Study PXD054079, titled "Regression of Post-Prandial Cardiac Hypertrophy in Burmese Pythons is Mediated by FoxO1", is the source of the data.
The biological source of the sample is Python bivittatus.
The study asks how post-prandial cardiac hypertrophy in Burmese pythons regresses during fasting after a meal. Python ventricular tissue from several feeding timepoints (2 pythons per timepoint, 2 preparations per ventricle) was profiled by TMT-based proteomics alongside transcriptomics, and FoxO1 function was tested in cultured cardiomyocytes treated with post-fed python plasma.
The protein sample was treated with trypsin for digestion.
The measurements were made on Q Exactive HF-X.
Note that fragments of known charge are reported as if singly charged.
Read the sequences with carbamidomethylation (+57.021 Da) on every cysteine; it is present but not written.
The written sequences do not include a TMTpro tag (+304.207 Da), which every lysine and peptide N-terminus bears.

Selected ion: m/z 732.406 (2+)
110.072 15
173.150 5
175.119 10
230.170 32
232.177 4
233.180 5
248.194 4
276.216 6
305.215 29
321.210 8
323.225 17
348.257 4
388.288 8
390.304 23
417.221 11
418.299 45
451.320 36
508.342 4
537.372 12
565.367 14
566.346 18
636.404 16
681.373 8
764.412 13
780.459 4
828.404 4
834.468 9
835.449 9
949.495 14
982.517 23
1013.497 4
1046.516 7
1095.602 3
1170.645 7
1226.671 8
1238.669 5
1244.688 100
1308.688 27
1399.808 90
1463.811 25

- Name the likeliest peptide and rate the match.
  IFAM(ox)DDK
Probability: 0.99
Other candidates: none found

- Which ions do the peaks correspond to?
  418.30 [b(1)+] | 451.32 [y(1)+] | 305.22 [intact tag] | 1463.81 [precursor+] | 390.30 [a(1)+] | 982.52 [y(6)-CH4SO+] | 566.35 [y(2)+] | 636.40 [b(3)+] | 949.50 [b(6)-CH4SO+] | 565.37 [b(2)+] | 764.41 [y(4)-CH4SO+] | 537.37 [a(2)+] | 835.45 [y(5)-CH4SO+] | 834.47 [b(5)-CH4SO+] | 681.37 [y(3)+] | 1046.52 [y(6)+] | 1013.50 [b(6)+] | 828.40 [y(4)+]

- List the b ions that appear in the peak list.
  b1, b2, b3 and b6.